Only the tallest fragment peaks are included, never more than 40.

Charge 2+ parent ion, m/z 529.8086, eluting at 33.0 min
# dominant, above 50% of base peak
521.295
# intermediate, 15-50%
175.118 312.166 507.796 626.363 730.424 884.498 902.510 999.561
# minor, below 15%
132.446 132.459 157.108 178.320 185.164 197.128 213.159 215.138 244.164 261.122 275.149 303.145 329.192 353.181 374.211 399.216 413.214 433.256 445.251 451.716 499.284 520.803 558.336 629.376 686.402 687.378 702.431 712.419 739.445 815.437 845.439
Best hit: RYLPVTPGR
Confidence in the match: almost certain, 99%
Modified residues: none
Theoretical neutral mass: 1057.6033 Da
Share of listed intensity explained: 64%
Residues whose order the peaks leave open: P4-V5, P7-G8
Peak assignments: y1-18 = 157.108, y1 = 175.118, int PV = 197.128, b2-17 = 303.145, y3-17 = 312.166, y3 = 329.192, y4-17 = 413.214, b3 = 433.256, parent-18^2 = 520.803, parent-17^2 = 521.295, y6 = 626.363, b5 = 629.376, a6 = 702.431, b6-18 = 712.419, b6 = 730.424, y7 = 739.445, b8 = 884.498, y8 = 902.510

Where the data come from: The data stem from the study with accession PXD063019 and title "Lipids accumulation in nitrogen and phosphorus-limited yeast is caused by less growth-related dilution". Species in the dataset: Yarrowia lipolytica and Rhodotorula toruloides. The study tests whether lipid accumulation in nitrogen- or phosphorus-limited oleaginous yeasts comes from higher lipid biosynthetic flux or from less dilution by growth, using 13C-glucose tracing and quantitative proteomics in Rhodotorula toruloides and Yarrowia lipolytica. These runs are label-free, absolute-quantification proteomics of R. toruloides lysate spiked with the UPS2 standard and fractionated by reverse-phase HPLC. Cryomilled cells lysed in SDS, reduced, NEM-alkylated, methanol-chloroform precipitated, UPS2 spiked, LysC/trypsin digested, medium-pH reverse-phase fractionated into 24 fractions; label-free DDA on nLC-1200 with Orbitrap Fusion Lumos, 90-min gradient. Sample details: strain: IFO0880; material: cells; method: label-free data-dependent acquisition, Orbitrap Fusion Lumos. Digestion protease: trypsin. For these spectra the fragmentation method was HCD.